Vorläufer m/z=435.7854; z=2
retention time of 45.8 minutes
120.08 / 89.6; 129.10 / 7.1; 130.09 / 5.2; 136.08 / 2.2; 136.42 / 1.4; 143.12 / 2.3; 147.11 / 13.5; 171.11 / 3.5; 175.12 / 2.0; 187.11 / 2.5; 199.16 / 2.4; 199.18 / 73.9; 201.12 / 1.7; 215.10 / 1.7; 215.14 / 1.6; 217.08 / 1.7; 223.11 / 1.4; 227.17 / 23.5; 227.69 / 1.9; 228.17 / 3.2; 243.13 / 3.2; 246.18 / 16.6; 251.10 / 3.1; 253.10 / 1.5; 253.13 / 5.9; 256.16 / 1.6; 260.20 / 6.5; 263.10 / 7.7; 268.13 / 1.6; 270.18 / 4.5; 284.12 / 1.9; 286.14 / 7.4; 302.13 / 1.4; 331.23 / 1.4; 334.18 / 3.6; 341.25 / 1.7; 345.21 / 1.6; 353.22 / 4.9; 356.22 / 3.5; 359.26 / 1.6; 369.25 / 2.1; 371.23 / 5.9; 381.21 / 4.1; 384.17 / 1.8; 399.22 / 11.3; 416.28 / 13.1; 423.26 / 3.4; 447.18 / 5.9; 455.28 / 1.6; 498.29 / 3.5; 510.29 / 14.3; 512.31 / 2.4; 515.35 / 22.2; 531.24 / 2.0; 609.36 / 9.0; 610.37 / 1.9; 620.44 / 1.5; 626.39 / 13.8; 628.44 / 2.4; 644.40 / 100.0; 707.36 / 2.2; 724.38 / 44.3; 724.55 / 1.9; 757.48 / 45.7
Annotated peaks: [(147.11, "y1 +K"), (246.18, "y2 +V"), (359.26, "y3 +I"), (416.28, "y4 +G"), (515.35, "y5 +V"), (644.40, "y6 +E"), (757.48, "y7 +L"), (227.17, "b2 +LL"), (356.22, "b3 +E"), (512.31, "b5 +VG"), (129.10, "y1-H2O"), (130.09, "y1-NH3"), (626.39, "y6-H2O"), (199.18, "a2"), (143.12, "internal GI-CO"), (171.11, "internal GI"), (215.14, "internal LE-CO"), (243.13, "internal LE"), (268.13, "internal EVG-H2O"), (270.18, "internal VGI"), (286.14, "internal EVG"), (369.25, "internal VGIV"), (399.22, "internal LEVG")]
Best hit: LLEVGIVK (0.99)
PTMs: none
Elemental formula: C41H75N9O11
Precursor error: -2.7 ppm
Intensity explained: 59%
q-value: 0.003
Protein: Eukaryotic translation initiation factor 1b (EIF1B, O60739)
Measured neutral mass: 869.556 Da
Peptide ends: one end was not made by the enzyme
Residues the ladder does not order: none

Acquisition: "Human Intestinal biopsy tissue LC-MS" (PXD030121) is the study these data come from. Source species: Homo sapiens. Conditions of this sample: material: colon biopsy tissue; clinical group: severe ulcerative colitis; treatment: none (no infliximab history). Digestion enzyme: trypsin. Recorded with HCD fragmentation (instrument: Orbitrap Exploris 480).